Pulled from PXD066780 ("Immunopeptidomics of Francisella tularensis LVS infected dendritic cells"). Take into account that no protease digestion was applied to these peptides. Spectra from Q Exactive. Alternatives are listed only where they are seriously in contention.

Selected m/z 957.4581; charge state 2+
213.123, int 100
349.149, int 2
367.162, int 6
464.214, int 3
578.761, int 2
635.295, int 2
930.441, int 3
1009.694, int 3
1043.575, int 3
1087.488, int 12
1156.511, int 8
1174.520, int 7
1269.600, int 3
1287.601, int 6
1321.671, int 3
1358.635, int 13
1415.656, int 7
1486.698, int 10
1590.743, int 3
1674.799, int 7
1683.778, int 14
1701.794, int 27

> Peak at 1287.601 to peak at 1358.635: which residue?
The spacing of 71.034 matches alanine (A), whose residue mass is 71.037.

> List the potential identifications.
[-17.0265]-QPTGPPPYHESLAGASQPP, 99%

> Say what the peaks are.
y2+ 213.123
b4+ 367.162
b5+ 464.214
b10+ 1087.488
b11+ 1174.520
b12+ 1287.601
b13+ 1358.635
b14+ 1415.656
b15+ 1486.698
b17+ 1701.794
b4-H2O+ 349.149
b11-H2O+ 1156.511
b11-H2O++ 578.761
b12-H2O+ 1269.600
b12-H2O++ 635.295
b17-H2O+ 1683.778

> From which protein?
Protein shisa-5 (Shisa5, Q9D7I0, Mus musculus), residues 204 to 222.